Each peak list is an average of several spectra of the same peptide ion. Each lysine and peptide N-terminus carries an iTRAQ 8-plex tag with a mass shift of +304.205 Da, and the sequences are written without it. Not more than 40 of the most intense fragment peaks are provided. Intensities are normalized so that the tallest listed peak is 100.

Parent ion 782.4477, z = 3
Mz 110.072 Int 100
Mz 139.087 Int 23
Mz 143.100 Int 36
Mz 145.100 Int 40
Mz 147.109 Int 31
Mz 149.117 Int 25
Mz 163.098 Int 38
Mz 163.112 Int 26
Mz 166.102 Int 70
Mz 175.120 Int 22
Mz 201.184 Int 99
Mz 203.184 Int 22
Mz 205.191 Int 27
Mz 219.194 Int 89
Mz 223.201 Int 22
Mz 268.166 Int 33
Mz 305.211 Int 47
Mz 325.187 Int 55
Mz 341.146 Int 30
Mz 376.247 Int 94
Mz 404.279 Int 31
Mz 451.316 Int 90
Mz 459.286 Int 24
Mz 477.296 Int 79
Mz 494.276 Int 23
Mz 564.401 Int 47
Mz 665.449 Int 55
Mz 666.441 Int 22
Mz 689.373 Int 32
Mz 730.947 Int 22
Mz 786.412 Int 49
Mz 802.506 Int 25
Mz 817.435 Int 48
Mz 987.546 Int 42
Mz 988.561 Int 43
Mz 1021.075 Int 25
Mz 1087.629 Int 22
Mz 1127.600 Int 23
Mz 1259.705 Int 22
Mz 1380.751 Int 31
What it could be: {"ATPDQLGVTAVDAHTLK": 0.99}
Modifications: only the fixed ones
Formula: C89[13C]14H173N27[15N]2O32
Calculated monoisotopic mass: 2344.3212 Da
Explained intensity: 49%
Backbone bonds with an ion: 12 of 16
Source protein: Periplasmic murein peptide-binding protein MppA (mppA, P77348)
Position in protein: 151-167
Species: Escherichia coli
Stretches of unproven order: P3-D4, L6-G7, T9-A10, D12-A13
What each peak is:
Mz 110.072 Int 100 "imm. H"
Mz 139.087 Int 23 "unknown"
Mz 143.100 Int 36 "unknown"
Mz 145.100 Int 40 "unknown"
Mz 147.109 Int 31 "unknown"
Mz 149.117 Int 25 "unknown"
Mz 163.098 Int 38 "unknown"
Mz 163.112 Int 26 "unknown"
Mz 166.102 Int 70 "unknown"
Mz 175.120 Int 22 "unknown"
Mz 201.184 Int 99 "unknown"
Mz 203.184 Int 22 "unknown"
Mz 205.191 Int 27 "unknown"
Mz 219.194 Int 89 "unknown"
Mz 223.201 Int 22 "unknown"
Mz 268.166 Int 33 "unknown"
Mz 305.211 Int 47 "whole tag"
Mz 325.187 Int 55 "unknown"
Mz 341.146 Int 30 "internal PDQ"
Mz 376.247 Int 94 "b1"
Mz 404.279 Int 31 "unknown"
Mz 451.316 Int 90 "y1"
Mz 459.286 Int 24 "b2-H2O"
Mz 477.296 Int 79 "b2"
Mz 494.276 Int 23 "unknown"
Mz 564.401 Int 47 "y2"
Mz 665.449 Int 55 "y3"
Mz 666.441 Int 22 "y3 M+1"
Mz 689.373 Int 32 "b4"
Mz 730.947 Int 22 "unknown"
Mz 786.412 Int 49 "unknown"
Mz 802.506 Int 25 "y4"
Mz 817.435 Int 48 "b5"
Mz 987.546 Int 42 "b7"
Mz 988.561 Int 43 "y6"
Mz 1021.075 Int 25 "unknown"
Mz 1087.629 Int 22 "y7"
Mz 1127.600 Int 23 "unknown"
Mz 1259.705 Int 22 "y9"
Mz 1380.751 Int 31 "unknown"

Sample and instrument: Sample: Escherichia coli. Peptide fragmentation: HCD.